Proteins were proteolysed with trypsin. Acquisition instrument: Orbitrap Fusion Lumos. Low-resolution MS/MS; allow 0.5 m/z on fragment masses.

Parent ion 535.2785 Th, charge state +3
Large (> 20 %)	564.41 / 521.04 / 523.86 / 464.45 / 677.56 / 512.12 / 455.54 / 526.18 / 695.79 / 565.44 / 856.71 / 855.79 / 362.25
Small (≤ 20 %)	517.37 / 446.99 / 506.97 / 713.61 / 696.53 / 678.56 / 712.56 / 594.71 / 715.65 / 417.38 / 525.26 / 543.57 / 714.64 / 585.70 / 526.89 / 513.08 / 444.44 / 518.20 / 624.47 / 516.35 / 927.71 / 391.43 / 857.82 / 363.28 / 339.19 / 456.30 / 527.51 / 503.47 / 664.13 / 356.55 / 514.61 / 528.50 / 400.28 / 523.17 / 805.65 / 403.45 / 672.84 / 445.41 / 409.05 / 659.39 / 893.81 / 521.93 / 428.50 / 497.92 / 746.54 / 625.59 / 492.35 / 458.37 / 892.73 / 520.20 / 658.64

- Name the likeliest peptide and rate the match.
  LHEFGQSQLFELR [99%]

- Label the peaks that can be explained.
  b3-18 362.25, b7^2+ or y3-17 400.28, y6^2+ 403.45, y3 417.38, y7^2+ 446.99, b8-18^2+ 455.54, b8^2+ 464.45, y12^3+ 497.92, b9-18^2+ 512.12, b9^2+ 521.04, b4 527.51, y4 564.41, y4 13C 565.44, b10^2+ 594.71, y5 677.56, y5 13C 678.56, b6 712.56, b12^2+ 715.65, y6 805.65, y7 892.73, b8 927.71

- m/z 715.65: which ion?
  m/z 715.65 is b12^2+: the first 12 residues (LHEFGQSQLFEL), charge 2+.

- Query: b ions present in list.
  b4, b6, b8, b9, b10 and b12.

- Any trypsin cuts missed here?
  None present.